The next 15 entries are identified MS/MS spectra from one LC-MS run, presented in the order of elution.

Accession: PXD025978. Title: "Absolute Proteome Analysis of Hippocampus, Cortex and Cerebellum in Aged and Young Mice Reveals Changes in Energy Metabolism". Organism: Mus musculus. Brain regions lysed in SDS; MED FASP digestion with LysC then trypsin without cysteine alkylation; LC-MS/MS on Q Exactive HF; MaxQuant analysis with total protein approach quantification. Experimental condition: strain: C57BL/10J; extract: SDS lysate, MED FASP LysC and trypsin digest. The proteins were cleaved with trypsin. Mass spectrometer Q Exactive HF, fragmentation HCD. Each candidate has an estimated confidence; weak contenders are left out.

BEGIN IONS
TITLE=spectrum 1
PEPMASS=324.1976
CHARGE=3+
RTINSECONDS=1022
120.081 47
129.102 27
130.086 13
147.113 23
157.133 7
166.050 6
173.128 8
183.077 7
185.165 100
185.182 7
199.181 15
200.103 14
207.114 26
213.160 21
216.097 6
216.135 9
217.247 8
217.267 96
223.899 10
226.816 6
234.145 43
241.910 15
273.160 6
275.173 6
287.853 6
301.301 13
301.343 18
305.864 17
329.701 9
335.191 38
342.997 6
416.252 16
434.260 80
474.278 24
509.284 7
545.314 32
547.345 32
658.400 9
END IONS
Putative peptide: AQILAGGRGK
P(correct): 99%
Fragment matches: 129.102 y1-H2O; 130.086 y1-NH3; 147.113 y1; 183.077 b2-NH3; 200.103 b2; 273.160 y6++; 329.701 y7++; 474.278 y5; 545.314 y6; 658.400 y7

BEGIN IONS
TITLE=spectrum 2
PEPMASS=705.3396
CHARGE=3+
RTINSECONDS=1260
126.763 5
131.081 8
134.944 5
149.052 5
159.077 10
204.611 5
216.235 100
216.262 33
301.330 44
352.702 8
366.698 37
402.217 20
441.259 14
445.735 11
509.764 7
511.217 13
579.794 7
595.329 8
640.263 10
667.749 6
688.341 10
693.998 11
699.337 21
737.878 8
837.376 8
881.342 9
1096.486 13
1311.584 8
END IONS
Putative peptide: RGQVPGHASQGTQAVESSCSK
P(correct): 90%
Fragment matches: 131.081 int AS-CO; 159.077 int AS; 366.698 b7++; 402.217 b8++; 441.259 b4; 445.735 b9++; 509.764 b10++; 511.217 y5; 579.794 b12-H2O++; 595.329 b6; 640.263 y6; 688.341 b14++; 699.337 precursor-H2O+++; 737.878 b15++; 837.376 y17++; 1096.486 y11; 1311.584 y13

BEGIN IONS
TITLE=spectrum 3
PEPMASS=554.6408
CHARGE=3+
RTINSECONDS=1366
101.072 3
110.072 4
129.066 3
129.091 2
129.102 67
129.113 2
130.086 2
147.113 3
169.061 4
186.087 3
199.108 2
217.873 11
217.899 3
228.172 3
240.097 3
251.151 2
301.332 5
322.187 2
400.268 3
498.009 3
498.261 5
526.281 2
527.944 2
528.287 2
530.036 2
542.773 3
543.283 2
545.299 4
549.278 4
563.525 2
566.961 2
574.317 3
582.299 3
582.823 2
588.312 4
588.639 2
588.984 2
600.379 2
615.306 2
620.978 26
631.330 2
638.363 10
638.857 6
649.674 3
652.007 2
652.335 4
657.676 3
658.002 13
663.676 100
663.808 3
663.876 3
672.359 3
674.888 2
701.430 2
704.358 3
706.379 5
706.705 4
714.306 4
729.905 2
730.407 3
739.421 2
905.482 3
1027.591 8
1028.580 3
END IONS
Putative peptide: GQQALHPTQTTVPRK
P(correct): 90%
Fragment matches: 101.072 imm Q; 110.072 imm H; 129.102 y1-H2O; 129.113 imm R; 130.086 y1-NH3; 147.113 y1; 169.061 b2-NH3; 186.087 b2; 400.268 y3; 498.261 b5; 574.317 y10-NH3++; 582.299 b11++; 582.823 y10++; 600.379 y5; 674.888 y12++; 701.430 y6; 729.905 y13-H2O++; 730.407 y13-NH3++; 1027.591 y9

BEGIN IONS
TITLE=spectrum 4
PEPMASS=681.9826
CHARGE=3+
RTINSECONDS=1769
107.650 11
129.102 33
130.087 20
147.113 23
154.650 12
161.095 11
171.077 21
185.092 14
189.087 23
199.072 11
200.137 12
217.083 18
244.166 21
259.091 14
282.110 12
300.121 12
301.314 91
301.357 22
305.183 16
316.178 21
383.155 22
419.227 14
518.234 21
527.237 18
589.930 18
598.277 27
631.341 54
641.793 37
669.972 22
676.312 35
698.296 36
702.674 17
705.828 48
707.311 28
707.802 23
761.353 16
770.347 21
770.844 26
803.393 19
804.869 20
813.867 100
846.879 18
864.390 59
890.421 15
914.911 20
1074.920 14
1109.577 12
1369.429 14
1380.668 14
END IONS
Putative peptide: EELHRWSDTSGDPSATQK
P(correct): 90%
Fragment matches: 129.102 y1-H2O; 130.087 y1-NH3; 147.113 y1; 259.091 b2; 282.110 int DPS-H2O; 300.121 int DPS; 316.178 y6++; 518.234 b8-H2O++; 527.237 b8++; 631.341 y6; 676.312 precursor-NH3+++; 698.296 b12-H2O++; 707.311 b12++; 803.393 y8; 890.421 y9

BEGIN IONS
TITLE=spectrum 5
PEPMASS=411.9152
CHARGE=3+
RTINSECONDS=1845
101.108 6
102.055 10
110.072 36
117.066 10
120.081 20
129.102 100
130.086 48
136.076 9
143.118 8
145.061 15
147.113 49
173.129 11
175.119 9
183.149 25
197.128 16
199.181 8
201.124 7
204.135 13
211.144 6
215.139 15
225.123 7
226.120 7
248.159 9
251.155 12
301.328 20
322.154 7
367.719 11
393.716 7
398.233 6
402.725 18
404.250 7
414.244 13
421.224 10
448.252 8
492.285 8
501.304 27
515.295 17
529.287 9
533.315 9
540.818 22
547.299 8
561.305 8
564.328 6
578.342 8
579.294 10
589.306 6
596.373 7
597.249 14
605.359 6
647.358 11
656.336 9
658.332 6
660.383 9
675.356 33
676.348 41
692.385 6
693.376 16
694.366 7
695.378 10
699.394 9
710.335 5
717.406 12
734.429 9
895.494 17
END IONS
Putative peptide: KPISLGHPGSLK
P(correct): 99%
Fragment matches: 101.108 a1; 110.072 imm H; 129.102 y1-H2O; 130.086 y1-NH3; 147.113 y1; 251.155 y5++; 404.250 y4; 448.252 y9++; 501.304 y5; 596.373 b6; 695.378 y7; 895.494 y9

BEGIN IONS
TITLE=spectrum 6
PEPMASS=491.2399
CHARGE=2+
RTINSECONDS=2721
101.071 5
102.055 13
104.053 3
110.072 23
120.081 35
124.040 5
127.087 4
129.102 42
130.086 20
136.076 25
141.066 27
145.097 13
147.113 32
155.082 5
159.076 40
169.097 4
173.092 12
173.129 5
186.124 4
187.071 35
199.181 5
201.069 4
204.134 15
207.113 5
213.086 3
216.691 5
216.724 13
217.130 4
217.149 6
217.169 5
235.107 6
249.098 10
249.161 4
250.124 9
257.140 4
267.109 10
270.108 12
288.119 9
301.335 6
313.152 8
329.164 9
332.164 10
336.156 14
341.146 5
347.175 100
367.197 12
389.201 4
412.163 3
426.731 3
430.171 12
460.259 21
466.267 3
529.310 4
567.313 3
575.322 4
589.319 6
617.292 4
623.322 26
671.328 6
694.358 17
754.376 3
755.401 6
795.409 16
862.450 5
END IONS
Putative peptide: GETAYLPCK
P(correct): 99%
Fragment matches: 102.055 imm E; 129.102 y1-H2O; 130.086 y1-NH3; 136.076 imm Y; 145.097 int TA-CO; 147.113 y1; 155.082 int TA-H2O; 159.076 a2; 173.092 int TA; 187.071 b2; 201.069 int PC; 207.113 int AY-CO; 235.107 int AY; 250.124 y2; 270.108 b3-H2O; 288.119 b3; 329.164 y3-H2O; 336.156 int TAY; 341.146 b4-H2O; 347.175 y3; 389.201 y7-H2O++; 460.259 y4; 617.292 b6-H2O; 623.322 y5; 694.358 y6; 795.409 y7

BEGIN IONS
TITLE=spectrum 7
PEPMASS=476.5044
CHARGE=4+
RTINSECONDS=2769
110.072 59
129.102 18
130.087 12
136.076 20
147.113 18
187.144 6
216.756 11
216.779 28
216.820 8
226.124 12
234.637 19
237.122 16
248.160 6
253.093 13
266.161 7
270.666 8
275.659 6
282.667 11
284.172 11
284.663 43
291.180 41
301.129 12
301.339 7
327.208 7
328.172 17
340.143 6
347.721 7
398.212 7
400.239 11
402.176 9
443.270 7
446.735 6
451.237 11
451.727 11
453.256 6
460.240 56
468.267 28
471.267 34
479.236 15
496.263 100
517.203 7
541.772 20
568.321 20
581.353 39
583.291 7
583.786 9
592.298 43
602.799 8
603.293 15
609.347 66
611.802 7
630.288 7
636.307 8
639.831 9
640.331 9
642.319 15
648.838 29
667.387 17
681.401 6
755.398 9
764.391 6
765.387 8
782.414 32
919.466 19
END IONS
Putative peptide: GVRASPLQCVHIAEGHTK
P(correct): 99%
Fragment matches: 110.072 imm H; 129.102 a2; 130.087 y1-NH3; 147.113 y1; 248.160 y2; 275.659 b6-H2O++; 284.663 b6++; 340.143 int CVH; 443.270 a5; 446.735 y8++; 453.256 b5-H2O; 471.267 b5; 568.321 b6; 602.799 y11-H2O++; 603.293 y11-NH3++; 611.802 y11++; 642.319 y6; 681.401 b7; 755.398 y7

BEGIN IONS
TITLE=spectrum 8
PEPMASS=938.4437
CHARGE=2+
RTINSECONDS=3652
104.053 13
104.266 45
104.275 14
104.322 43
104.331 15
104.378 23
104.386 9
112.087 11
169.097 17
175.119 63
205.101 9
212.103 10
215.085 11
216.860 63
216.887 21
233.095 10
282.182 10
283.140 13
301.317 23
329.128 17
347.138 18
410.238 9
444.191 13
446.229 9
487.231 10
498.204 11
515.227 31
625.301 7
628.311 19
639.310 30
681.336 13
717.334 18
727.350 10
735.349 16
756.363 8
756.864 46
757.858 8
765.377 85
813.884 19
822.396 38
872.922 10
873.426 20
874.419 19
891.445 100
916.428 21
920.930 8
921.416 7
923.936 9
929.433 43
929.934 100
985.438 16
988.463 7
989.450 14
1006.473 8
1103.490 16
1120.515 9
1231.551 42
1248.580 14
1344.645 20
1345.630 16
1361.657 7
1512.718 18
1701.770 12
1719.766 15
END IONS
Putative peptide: MTNPAIQNDFSYYRR
P(correct): 99%
Fragment matches: 104.053 imm M; 112.087 imm R-NH3; 169.097 int PA; 175.119 y1; 205.101 a2; 212.103 int NP; 215.085 b2-H2O; 233.095 b2; 282.182 int PAI; 283.140 int NPA; 329.128 b3-H2O; 347.138 b3; 410.238 int PAIQ; 444.191 b4; 487.231 a5; 498.204 b5-NH3; 515.227 b5; 628.311 b6; 639.310 int PAIQND; 681.336 y10++; 727.350 y5-NH3; 756.363 b7; 756.864 y12-NH3++; 765.377 y12++; 813.884 y13-NH3++; 822.396 y13++; 872.922 y14++; 873.426 y14++ iso1; 874.419 y6-NH3; 891.445 y6; 929.433 precursor-H2O++; 929.934 precursor-NH3++; 985.438 b9; 988.463 y7-H2O; 989.450 y7-NH3; 1006.473 y7; 1103.490 y8-NH3; 1120.515 y8; 1231.551 y9-NH3; 1248.580 y9; 1361.657 y10; 1512.718 y12-NH3; 1701.770 b14

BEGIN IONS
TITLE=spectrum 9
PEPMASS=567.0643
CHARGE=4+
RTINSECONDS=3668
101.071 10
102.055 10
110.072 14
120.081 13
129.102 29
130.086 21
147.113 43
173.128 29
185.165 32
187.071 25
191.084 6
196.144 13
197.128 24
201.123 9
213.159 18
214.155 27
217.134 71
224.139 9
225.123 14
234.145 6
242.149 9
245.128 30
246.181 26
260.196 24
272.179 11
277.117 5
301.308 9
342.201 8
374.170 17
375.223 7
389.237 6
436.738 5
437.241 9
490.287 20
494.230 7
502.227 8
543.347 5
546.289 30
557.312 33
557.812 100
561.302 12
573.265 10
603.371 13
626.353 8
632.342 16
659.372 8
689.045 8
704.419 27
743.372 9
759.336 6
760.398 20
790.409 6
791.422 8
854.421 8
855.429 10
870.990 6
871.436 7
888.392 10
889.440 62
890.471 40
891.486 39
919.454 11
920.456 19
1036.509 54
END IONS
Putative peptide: TVSTHEVFLQRLSSHPVLSK
P(correct): 90%
Fragment matches: 101.071 imm Q; 102.055 imm E; 110.072 imm H; 120.081 imm F; 129.102 y1-H2O; 130.086 y1-NH3; 147.113 y1; 173.128 a2; 201.123 b2; 234.145 y2; 272.179 y5++; 375.223 y10+++; 543.347 y5; 626.353 y11++; 689.045 y18+++
Likely also present: VLEMLPGSASK, charge 2, m/z 566.31; its peaks: 213.159 b2; 342.201 b3; 546.289 y6; 659.372 y7; 790.409 y8; 919.454 y9

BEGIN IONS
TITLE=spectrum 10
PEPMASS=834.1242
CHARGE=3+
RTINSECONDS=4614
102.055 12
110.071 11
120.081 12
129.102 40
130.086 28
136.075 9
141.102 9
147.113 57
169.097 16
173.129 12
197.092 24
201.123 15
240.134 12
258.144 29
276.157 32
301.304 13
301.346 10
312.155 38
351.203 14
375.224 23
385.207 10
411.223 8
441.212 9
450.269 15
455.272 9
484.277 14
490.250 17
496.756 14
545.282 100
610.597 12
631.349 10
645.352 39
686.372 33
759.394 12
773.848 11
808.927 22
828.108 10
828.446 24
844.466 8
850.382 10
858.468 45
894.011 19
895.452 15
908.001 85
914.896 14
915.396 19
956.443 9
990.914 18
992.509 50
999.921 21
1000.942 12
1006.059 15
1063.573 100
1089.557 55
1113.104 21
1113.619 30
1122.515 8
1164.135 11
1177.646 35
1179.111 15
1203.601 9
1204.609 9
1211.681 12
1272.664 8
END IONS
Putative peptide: VGTLRRPEGPPEPMVVVPVDVEK
P(correct): 99%
Fragment matches: 102.055 imm E; 129.102 a2; 130.086 y1-NH3; 147.113 y1; 240.134 b3-H2O; 258.144 b3; 276.157 y2; 312.155 int PVD; 375.224 y3; 411.223 int VPVD; 455.272 b8++; 490.250 y4; 645.352 b12++; 686.372 y6; 759.394 b14++; 808.927 b15++; 828.446 precursor-NH3+++; 858.468 b16++; 908.001 b17++; 1006.059 b19++; 1063.573 b20++; 1113.104 b21++; 1164.135 y21-NH3++; 1211.681 y11; 1272.664 b12-NH3

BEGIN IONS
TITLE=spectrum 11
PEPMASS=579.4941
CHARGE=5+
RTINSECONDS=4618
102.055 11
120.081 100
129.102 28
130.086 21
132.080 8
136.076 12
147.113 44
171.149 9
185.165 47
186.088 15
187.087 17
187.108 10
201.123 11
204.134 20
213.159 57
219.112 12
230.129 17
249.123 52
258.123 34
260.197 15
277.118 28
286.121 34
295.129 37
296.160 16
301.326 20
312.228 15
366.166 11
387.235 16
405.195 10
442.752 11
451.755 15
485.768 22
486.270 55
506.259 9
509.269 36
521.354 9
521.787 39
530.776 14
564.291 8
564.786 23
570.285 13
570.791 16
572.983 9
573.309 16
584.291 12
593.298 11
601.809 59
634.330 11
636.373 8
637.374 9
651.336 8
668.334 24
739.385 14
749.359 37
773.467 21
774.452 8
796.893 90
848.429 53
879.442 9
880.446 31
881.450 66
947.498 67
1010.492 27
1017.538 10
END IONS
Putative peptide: AWLQDAHRLLSGEDVGQDEGATRALGK
P(correct): 90%
Fragment matches: 102.055 imm E; 129.102 y1-H2O; 130.086 y1-NH3; 147.113 y1; 187.108 y2-NH3; 204.134 y2; 230.129 a2; 258.123 b2; 387.235 y8++; 442.752 y9-H2O++; 451.755 y9++; 509.269 y10++; 564.291 y11-H2O++; 564.786 y11-NH3++; 593.298 y12-NH3++; 601.809 y12++; 651.336 y13++; 739.385 b13++; 773.467 y8; 796.893 b14++; 879.442 y25+++; 1017.538 y10
Likely also present: VLVVDQLSMR, charge 2, m/z 580.33; its peaks: 213.159 b2; 312.228 b3; 634.330 y5; 749.359 y6; 848.429 y7; 947.498 y8

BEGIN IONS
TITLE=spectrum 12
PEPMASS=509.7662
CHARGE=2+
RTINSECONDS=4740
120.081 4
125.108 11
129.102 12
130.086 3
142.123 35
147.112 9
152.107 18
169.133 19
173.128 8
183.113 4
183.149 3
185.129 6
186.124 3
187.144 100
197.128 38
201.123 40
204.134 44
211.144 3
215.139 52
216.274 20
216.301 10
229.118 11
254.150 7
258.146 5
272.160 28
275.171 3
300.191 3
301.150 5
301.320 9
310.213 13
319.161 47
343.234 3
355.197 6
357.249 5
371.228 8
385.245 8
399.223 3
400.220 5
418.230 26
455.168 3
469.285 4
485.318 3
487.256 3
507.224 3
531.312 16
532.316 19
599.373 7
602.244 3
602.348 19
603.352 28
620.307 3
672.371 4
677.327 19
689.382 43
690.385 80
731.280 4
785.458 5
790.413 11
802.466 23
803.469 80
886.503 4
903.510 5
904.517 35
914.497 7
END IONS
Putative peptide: DLLGLCEQK
P(correct): 90%
Fragment matches: 129.102 y1-H2O; 130.086 y1-NH3; 147.112 y1; 201.123 a2; 229.118 b2; 258.146 y2-NH3; 275.171 y2; 371.228 a4; 399.223 b4; 507.224 y4; 620.307 y5; 677.327 y6; 790.413 y7
Likely also present: LTLSALVDGK, charge 2, m/z 508.80; its peaks: 204.134 y2; 215.139 b2; 319.161 y3; 418.230 y4; 531.312 y5; 599.373 b6; 602.348 y6; 689.382 y7; 802.466 y8; 903.510 y9

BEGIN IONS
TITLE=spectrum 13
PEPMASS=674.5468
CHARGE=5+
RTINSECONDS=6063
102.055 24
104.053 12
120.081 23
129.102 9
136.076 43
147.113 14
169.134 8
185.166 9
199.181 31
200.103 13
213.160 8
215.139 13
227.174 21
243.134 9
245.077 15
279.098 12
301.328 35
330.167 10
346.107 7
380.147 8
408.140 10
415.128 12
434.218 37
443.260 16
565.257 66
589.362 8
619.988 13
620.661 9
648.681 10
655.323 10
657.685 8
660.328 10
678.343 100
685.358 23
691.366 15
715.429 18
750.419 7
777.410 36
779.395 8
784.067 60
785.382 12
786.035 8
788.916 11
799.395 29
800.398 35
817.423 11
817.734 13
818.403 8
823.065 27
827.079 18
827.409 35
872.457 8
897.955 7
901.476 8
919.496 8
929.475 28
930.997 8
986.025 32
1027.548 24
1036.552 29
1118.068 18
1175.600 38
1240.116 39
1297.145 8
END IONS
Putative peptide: AQLGEDIRRIPIHNEDITYDELVLMMQR
P(correct): 90%
Fragment matches: 102.055 imm E; 104.053 imm M; 136.076 imm Y; 185.166 int LV-CO; 200.103 b2; 213.160 int LV; 215.139 int IT; 243.134 int EL; 245.077 int ED; 279.098 int YD; 330.167 int DIT; 380.147 int TYD; 408.140 int YDE; 434.218 y3; 565.257 y4; 619.988 b16+++; 657.685 b17+++; 678.343 y5; 691.366 b18+++; 750.419 b13++; 777.410 y6; 784.067 b20+++; 827.079 b21+++; 827.409 b21+++ iso1; 929.475 b16++; 986.025 b17++; 1027.548 b18-H2O++; 1036.552 b18++; 1118.068 b19++; 1175.600 b20++; 1240.116 b21++

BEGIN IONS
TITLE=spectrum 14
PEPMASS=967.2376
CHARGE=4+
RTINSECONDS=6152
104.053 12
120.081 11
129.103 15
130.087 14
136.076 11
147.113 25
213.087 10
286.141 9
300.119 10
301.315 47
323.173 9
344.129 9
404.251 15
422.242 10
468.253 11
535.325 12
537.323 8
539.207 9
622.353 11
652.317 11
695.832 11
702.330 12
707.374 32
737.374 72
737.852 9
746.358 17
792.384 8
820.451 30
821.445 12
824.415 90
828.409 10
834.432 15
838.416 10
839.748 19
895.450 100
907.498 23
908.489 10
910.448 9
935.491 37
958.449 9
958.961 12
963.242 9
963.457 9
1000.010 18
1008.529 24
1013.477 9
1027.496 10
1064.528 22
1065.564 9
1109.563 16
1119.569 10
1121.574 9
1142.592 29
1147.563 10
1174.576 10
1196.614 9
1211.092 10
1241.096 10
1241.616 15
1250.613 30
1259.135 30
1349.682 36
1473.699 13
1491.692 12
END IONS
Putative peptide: GIDPPQVLSPDMVPPSERGTPIPDSSSTLASGEFTGVK
P(correct): 90%
Fragment matches: 104.053 imm M; 120.081 imm F; 129.103 y1-H2O; 130.087 y1-NH3; 147.113 y1; 213.087 int DP; 286.141 b3; 300.119 int SPD; 323.173 int PPQ; 344.129 int PDM; 404.251 y4; 422.242 int PPQV; 535.325 int PPQVL; 622.353 int PPQVLS; 707.374 b7; 737.374 y7; 820.451 b8; 824.415 y8; 839.748 y25+++; 895.450 y9; 907.498 b9; 1008.529 y10; 1109.563 y11; 1119.569 b11; 1142.592 b22++; 1196.614 y12; 1250.613 b12; 1259.135 y25++; 1349.682 b13

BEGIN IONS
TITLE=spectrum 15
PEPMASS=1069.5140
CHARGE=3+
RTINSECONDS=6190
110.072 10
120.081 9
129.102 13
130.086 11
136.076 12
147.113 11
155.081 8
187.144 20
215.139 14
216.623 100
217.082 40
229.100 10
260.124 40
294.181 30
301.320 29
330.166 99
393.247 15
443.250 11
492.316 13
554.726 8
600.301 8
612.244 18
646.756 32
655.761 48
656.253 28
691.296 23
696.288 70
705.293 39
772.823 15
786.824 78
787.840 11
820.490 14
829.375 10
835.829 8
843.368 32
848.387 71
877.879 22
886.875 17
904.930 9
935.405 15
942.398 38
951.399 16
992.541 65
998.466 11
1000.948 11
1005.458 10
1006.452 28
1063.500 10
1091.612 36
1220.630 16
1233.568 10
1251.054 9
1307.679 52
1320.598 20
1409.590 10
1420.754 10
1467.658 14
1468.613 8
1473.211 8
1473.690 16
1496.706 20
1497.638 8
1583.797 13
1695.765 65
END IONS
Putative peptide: LTPPVQEEMGHCDSVYLSEVGDTQVVVFK
P(correct): 90%
Fragment matches: 110.072 imm H; 120.081 imm F; 129.102 y1-H2O; 130.086 y1-NH3; 136.076 imm Y; 147.113 y1; 187.144 a2; 215.139 b2; 294.181 y2; 330.166 int LSE; 393.247 y3; 492.316 y4; 820.490 y7; 992.541 y9; 1063.500 precursor-H2O+++; 1091.612 y10; 1220.630 y11; 1307.679 y12; 1420.754 y13; 1496.706 y27++